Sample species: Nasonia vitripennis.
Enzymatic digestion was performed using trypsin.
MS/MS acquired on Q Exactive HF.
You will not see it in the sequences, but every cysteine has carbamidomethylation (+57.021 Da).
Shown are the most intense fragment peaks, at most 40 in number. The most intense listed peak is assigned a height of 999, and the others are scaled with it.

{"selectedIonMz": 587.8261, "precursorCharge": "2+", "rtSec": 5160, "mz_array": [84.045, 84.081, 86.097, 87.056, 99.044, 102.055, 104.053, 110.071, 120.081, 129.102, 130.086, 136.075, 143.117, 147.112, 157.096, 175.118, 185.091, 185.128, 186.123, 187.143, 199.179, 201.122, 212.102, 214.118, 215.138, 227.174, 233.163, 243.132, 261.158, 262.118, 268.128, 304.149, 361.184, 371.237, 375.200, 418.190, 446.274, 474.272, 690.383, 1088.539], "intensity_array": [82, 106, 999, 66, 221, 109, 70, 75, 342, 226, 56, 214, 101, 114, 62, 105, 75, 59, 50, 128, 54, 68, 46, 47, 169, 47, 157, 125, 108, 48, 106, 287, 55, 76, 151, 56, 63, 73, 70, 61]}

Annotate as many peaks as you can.
304.149 [y3 +PST]; 418.190 [y4 +N]; 261.158 [b2 +IF]; 375.200 [b3 +N]; 474.272 [b4 +V]; 102.055 [y1-H2O]; 233.163 [a2]; 446.274 [a4]; 157.096 [PS-CO internal]; 185.091 [PS internal]; 186.123 [NV-CO internal]; 212.102 [NP internal]; 214.118 [NV internal]; 262.118 [FN internal]; 361.184 [FNV internal]; 86.097 [immonium L/I]; 87.056 [immonium N]; 120.081 [immonium F]

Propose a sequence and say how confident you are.
IFNVLGLNPST [99%]

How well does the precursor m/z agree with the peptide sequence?
The calculated m/z equals 587.8270; accordingly, the error equals -1.5 ppm.